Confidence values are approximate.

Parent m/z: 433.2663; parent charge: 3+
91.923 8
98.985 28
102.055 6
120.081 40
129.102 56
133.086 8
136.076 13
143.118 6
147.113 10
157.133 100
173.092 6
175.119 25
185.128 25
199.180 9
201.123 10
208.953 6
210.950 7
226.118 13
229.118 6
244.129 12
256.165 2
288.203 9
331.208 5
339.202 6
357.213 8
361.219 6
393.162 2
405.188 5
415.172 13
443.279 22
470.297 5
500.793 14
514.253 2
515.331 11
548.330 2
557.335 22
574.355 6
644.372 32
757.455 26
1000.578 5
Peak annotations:
175.119 → y1+ +R
288.203 → y2+ +I
515.331 → y4+ +QV
644.372 → y5+ +E
757.455 → y6+ +I
443.279 → y7++ +K
1000.578 → y8+ +D
500.793 → y8++
557.335 → y9++ +L
185.128 → b2+ +AL
548.330 → y9-H2O++
157.133 → a2+
201.123 → internal-LD-CO
229.118 → internal-LD
244.129 → internal-DK
357.213 → internal-LDK
470.297 → internal-LLDK
102.055 → Imm-E
Proposed peptide: ALLDKIEQVIR
Confidence: 99%
Chemical formula: C58H104N16O17
Calculated mass: 1296.7765 Da
Precursor mass error: +0.4 ppm
Intensity explained: 57%
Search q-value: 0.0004
Precursor neutral mass: 1296.777 Da
Order not fixed by the main ion series: A1-L2, Q8-V9

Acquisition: The digesting enzyme was trypsin. Instrument | Q Exactive HF.